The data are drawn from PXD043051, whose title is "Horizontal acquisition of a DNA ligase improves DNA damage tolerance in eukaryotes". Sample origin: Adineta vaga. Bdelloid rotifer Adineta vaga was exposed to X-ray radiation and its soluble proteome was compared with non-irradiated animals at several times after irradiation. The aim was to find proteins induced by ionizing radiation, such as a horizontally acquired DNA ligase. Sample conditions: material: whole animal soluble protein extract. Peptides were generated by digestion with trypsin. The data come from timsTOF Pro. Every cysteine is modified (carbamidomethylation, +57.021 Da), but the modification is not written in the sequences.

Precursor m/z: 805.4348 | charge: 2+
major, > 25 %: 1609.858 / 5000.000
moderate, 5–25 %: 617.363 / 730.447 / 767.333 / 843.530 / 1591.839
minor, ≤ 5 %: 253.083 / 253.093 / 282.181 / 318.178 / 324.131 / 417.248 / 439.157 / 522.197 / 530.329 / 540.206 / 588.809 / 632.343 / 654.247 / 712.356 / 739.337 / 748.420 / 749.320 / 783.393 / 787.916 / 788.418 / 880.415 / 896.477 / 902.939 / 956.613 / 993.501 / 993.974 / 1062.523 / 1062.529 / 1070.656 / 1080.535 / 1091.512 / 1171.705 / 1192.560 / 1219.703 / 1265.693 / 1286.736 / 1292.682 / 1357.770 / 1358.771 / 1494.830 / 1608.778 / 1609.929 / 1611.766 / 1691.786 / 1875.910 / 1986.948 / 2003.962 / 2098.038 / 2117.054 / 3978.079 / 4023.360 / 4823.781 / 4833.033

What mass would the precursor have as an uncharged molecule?
It is 1608.855 Da, since (m/z − 1.00728) × 2 gives that value.

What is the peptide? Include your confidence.
1. DHADTNIIISLVGNK	near certain

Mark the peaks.
b2 253.093
y3 318.178
b3 324.131
y4 417.248
b4 439.157
b5-H2O 522.197
y5 530.329
b5 540.206
y6 617.363
b6 654.247
y7 730.447
a7 739.337
b7-H2O 749.320
b7 767.333
y8 843.530
b8 880.415
y9 956.613
b9 993.501
b10-H2O 1062.523
y10 1070.656
b10 1080.535
y11 1171.705
y12 1286.736
b12 1292.682
y13 1357.770
y13 13C 1358.771
y14 1494.830
p 1609.858

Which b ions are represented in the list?
b2, b3, b4, b5, b6, b7, b8, b9, b10 and b12.

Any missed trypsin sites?
Zero missed sites.